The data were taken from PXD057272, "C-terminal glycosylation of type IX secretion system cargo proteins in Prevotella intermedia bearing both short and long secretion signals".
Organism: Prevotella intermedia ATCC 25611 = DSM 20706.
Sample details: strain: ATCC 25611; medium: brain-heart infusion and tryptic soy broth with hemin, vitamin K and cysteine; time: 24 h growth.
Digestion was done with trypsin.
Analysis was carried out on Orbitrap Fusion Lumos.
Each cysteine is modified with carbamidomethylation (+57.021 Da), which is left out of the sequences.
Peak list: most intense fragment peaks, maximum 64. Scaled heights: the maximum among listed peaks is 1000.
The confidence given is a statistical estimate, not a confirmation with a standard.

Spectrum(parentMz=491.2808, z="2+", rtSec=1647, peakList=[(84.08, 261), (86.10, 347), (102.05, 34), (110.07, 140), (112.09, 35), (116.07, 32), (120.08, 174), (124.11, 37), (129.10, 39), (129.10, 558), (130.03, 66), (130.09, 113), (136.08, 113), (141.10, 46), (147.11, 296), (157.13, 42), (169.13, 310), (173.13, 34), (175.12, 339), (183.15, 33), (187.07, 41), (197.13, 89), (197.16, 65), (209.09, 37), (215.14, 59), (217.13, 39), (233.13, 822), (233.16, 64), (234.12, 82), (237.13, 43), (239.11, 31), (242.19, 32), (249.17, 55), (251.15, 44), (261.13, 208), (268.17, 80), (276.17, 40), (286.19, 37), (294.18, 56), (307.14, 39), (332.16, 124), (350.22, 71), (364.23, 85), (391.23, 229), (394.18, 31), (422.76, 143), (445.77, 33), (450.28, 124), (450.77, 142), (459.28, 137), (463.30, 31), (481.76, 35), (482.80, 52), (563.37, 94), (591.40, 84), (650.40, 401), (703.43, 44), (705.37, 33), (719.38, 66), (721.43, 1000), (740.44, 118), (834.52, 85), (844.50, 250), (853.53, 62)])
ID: M[Oxidation]IASIFKR - 99%
Modifications: oxidation on M1
Precursor mass error: -0.7 ppm
Bond coverage: 6 of 7
Stretches of unproven order: F6-K7
Assignments:
175.12	y1
450.28	y3
563.37	y4
650.40	y5
721.43	y6
834.52	y7
261.13	b2
332.16	b3
286.19	y2-NH3
703.43	y6-H2O
197.13	b2-CH4SO
268.17	b3-CH4SO
233.13	a2
459.28	precursor-CH4SO++
276.17	int. FK
84.08	immonium K-NH3
86.10	immonium L/I
112.09	immonium R-NH3
120.08	immonium F
Likely co-fragmented peptide: KLLHVPFK [z=2] - y1 147.11, b2 242.19, y2 294.18, y3 391.23, b5 591.40, y6 740.44, y7 853.53